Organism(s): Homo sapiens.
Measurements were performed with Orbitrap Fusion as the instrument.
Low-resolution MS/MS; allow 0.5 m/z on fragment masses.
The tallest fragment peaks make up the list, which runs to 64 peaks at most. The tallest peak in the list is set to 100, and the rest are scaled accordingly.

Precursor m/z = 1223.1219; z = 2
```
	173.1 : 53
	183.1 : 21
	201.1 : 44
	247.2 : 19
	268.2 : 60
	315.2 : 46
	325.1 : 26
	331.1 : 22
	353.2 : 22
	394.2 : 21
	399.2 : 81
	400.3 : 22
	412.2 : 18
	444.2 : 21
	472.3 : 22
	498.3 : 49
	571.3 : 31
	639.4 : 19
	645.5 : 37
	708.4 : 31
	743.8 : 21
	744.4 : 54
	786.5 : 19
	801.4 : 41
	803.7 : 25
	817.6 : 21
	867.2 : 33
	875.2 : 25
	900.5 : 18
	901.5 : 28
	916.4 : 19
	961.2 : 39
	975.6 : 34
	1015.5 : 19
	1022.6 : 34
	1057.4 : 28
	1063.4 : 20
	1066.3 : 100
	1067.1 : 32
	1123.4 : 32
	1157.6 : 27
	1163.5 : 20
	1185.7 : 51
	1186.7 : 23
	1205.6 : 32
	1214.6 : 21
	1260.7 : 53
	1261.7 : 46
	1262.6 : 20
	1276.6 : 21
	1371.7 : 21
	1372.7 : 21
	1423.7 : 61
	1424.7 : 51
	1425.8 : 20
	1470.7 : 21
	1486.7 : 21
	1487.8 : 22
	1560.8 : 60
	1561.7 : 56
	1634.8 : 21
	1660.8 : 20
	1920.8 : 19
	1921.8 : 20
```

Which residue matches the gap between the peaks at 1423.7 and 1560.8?
A difference of 137.1 is observed; it matches histidine (H), residue mass 137.1.

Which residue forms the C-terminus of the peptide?
Lysine (K).

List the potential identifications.
SINPLGGFVHYGEVTNDFVMLK[Label:13C(6)15N(2)]
ID confidence: 99%
Also possible: n/a

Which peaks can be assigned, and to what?
1066.3 [y19++], 399.2 [y3+], 1423.7 [y12+], 268.2 [y2+], 1560.8 [y13+], 1561.7 [y13+ 13C], 173.1 [a2+], 1260.7 [y11+], 1185.7 [b11+], 1424.7 [y12+ 13C], 498.3 [y4+], 1261.7 [y11+ 13C], 315.2 [b3+], 201.1 [b2+], 961.2 [y17++], 645.5 [y5+], 975.6 [y8+], 1022.6 [b10+], 1123.4 [y20++], 1186.7 [b11+ 13C], 400.3 [y3+ 13C], 1372.7 [b13+ 13C], 1371.7 [b13+], 394.2 [b4-H2O+], 183.1 [b2-H2O+], 1470.7 [b14+], 1921.8 [y17+ 13C], 786.5 [b8+], 1920.8 [y17+], 639.4 [b7+], 412.2 [b4+]

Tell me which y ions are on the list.
y2, y3, y4, y5, y8, y11, y12, y13, y17, y19 and y20.

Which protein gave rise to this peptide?
Large ribosomal subunit protein uL3 (RPL3, P39023), residues 313 to 334.

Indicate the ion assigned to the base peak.
m/z 1066.3 is due to y19++, that is, the last 19 residues (PLGGFVHYGEVTNDFVMLK), charge 2+.

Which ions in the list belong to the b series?
b2, b3, b4, b7, b8, b10, b11, b13 and b14.